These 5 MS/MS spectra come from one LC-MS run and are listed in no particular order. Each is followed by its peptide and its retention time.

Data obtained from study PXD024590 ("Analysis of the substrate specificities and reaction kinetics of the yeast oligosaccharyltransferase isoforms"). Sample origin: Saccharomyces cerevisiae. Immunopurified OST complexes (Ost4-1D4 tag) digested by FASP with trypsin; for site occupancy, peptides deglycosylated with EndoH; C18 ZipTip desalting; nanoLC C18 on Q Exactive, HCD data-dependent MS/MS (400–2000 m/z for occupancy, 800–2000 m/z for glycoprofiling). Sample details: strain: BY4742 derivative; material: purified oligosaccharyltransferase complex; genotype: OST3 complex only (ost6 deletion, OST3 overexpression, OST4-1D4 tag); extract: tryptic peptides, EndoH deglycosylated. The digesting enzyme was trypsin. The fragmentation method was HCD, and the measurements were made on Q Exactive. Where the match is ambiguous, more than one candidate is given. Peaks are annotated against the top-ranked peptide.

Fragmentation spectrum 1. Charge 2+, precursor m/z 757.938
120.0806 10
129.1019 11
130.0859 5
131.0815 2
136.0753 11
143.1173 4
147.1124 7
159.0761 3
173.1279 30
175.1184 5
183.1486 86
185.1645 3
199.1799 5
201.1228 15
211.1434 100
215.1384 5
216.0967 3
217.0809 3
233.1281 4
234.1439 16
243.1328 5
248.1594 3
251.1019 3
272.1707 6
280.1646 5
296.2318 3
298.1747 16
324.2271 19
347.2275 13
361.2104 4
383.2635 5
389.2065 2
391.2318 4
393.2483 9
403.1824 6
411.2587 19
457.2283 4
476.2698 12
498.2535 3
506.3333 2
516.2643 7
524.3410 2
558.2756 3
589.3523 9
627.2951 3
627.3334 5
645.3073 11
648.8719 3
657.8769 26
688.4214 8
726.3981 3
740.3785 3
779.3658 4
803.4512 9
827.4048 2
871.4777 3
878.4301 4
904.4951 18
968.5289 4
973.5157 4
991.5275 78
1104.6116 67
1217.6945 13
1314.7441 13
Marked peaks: y1 at 147.1124; y2 at 234.1439; y3 at 347.2275; y4 at 476.2698; y5 at 589.3523; y6 at 688.4214; y7 at 803.4512; y8 at 904.4951; y9 at 991.5275; y10 at 1104.6116; y11 at 1217.6945; y12 at 1314.7441; y12++ at 657.8769; b2 at 201.1228; b3 at 298.1747; b4 at 411.2587; b5 at 524.3410; y1-H2O at 129.1019; y1-NH3 at 130.0859; y9-H2O at 973.5157; y12-H2O++ at 648.8719; b3-H2O at 280.1646; b4-H2O at 393.2483; b5-H2O at 506.3333; a2 at 173.1279; a4 at 383.2635; int. LP-CO at 183.1486; int. LP at 211.1434; int. LE-CO at 215.1384; int. TD at 217.0809; int. LE at 243.1328; int. LPL at 324.2271; int. STDV at 403.1824; int. DVLE at 457.2283; int. PLISTD at 627.3334
Best match: SLPLISTDVLEISK, very high, 99%
Retention time: 89.4 min

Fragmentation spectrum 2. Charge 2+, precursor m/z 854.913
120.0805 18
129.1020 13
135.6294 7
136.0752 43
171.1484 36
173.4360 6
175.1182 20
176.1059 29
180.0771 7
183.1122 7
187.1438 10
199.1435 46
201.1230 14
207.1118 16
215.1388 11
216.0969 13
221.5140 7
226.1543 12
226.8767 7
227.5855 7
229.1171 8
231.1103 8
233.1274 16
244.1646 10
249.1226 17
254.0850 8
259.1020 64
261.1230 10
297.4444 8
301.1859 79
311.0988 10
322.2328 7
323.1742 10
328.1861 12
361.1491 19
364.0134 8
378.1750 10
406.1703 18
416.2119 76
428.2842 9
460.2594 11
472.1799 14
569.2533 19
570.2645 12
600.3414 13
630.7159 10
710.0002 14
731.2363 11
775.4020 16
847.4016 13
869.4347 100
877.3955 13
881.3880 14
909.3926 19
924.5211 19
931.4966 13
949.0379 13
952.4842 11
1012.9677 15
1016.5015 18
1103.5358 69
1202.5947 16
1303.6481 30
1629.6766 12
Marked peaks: y2 at 244.1646; y3 at 301.1859; y4 at 416.2119; y8 at 869.4347; y9 at 1016.5015; y10 at 1103.5358; y11 at 1202.5947; y12 at 1303.6481; b3 at 259.1020; b4 at 406.1703; y1-H2O at 129.1020; y2-H2O at 226.1543; a3 at 231.1103; a4 at 378.1750; int. TV-H2O at 183.1122; int. TV at 201.1230; int. IN[Deamidated] at 229.1171; int. FT at 249.1226; int. PENIN[Deamidated] at 569.2533; Imm-F at 120.0805
Best match: SGNFTVSFPENIN[Deamidated]GPK, very high, 99%
Retention time: 71.7 min

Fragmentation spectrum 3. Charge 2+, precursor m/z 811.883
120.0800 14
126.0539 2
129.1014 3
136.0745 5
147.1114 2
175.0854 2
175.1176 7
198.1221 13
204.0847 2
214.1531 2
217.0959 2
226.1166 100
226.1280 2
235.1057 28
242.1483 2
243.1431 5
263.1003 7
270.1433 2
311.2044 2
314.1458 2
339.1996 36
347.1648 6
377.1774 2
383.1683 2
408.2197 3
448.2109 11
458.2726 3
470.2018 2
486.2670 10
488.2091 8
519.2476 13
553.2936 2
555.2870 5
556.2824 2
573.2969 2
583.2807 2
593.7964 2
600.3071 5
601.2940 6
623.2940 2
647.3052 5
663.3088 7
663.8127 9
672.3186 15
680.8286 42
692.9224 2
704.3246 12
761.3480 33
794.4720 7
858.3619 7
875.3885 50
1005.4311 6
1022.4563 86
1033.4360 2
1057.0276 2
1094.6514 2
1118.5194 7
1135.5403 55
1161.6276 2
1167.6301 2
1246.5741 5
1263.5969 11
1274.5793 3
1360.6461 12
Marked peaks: y1 at 175.1176; y2 at 347.1648; y3 at 448.2109; y4 at 519.2476; y5 at 647.3052; y6 at 704.3246; y7 at 761.3480; y8 at 875.3885; y9 at 1022.4563; y10 at 1135.5403; y11 at 1263.5969; y12 at 1360.6461; y12++ at 680.8286; b2 at 263.1003; b4 at 488.2091; b5 at 601.2940; y8-NH3 at 858.3619; y9-NH3 at 1005.4311; y10-NH3 at 1118.5194; y11-NH3 at 1246.5741; y11-H2O++ at 623.2940; y12-NH3++ at 672.3186; b4-H2O at 470.2018; b5-H2O at 583.2807; a2 at 235.1057; a5 at 573.2969; int. PQ-CO at 198.1221; int. QL-CO at 214.1531; int. PQ at 226.1166; int. QL at 242.1483; int. GGQA at 314.1458; int. PQL at 339.1996; int. FPQL at 486.2670; int. PQLFN at 600.3071; Imm-F at 120.0800
Best match: DFPQLFNGGQATD[Carbamidomethyl]R, high, 90%
Retention time: 73.0 min

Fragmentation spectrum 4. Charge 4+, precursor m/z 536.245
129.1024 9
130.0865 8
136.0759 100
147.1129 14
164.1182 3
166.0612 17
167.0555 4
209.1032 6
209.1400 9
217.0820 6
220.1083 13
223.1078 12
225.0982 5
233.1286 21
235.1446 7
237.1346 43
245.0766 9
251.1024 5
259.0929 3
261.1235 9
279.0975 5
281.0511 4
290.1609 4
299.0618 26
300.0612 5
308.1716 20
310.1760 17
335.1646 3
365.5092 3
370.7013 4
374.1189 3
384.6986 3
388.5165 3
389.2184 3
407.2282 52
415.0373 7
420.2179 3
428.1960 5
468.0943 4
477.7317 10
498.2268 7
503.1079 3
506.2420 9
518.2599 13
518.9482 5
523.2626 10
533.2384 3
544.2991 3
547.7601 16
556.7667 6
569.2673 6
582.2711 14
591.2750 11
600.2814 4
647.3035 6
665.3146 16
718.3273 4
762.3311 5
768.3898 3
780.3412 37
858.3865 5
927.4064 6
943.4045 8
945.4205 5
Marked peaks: y1 at 147.1129; y2 at 310.1760; y3 at 407.2282; y5 at 665.3146; y6 at 780.3412; y7 at 943.4045; b2 at 237.1346; b3 at 308.1716; b5 at 544.2991; b7 at 768.3898; b7++ at 384.6986; b8++ at 420.2179; b9++ at 477.7317; b10++ at 506.2420; b11++ at 556.7667; b12++ at 600.2814; y1-H2O at 129.1024; y1-NH3 at 130.0865; y3-H2O at 389.2184; y4-H2O at 518.2599; y5-H2O at 647.3035; y6-H2O at 762.3311; b3-H2O at 290.1609; b11-H2O++ at 547.7601; b12-H2O++ at 591.2750; a2 at 209.1400; int. HA at 209.1032; int. DE-CO at 217.0820; int. SY-CO at 223.1078; int. HS at 225.0982; int. PY-CO at 233.1286; int. DE at 245.0766; int. SY at 251.1024; int. EE at 259.0929; int. PY at 261.1235; int. YD at 279.0975; int. DEE at 374.1189; Imm-Y at 136.0759
Best match: VHAVHSHADGTSYDEEPYK, very high, 99%
Retention time: 16.2 min

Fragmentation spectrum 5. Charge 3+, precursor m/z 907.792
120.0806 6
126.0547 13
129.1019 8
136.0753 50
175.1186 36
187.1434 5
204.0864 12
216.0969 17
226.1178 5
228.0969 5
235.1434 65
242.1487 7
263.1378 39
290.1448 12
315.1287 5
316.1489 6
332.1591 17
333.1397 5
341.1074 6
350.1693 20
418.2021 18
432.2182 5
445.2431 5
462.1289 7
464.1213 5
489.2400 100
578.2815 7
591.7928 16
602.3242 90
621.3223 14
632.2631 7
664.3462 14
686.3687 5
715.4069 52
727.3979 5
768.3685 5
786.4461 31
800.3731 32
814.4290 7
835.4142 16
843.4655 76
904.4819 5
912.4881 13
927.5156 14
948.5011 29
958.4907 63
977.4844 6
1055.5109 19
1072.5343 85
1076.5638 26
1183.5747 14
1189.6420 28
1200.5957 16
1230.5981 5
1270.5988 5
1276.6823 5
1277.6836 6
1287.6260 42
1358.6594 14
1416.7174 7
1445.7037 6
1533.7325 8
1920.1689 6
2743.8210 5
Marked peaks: y1 at 175.1186; y2 at 290.1448; y3 at 418.2021; y4 at 489.2400; y5 at 602.3242; y6 at 715.4069; y7 at 786.4461; y8 at 843.4655; y9 at 958.4907; y10 at 1072.5343; y11 at 1200.5957; y12 at 1287.6260; y13 at 1358.6594; y14 at 1445.7037; b2 at 263.1378; b3 at 350.1693; b5 at 578.2815; b7 at 835.4142; b8 at 948.5011; b9 at 1076.5638; b10 at 1189.6420; b11 at 1276.6823; y10-NH3 at 1055.5109; y11-NH3 at 1183.5747; y11-H2O++ at 591.7928; y12-NH3 at 1270.5988; b3-H2O at 332.1591; b4-H2O at 445.2431; a2 at 235.1434; int. SQ at 216.0969; int. LQ at 242.1487; int. AQD at 315.1287; int. SID at 316.1489; int. SSAS at 333.1397; Imm-Y at 136.0753; b11 M+1 at 1277.6836
Best match: VYSIDKELQLSSASQNN[Deamidated]GAIIAQDR, very high, 99%
Retention time: 67.7 min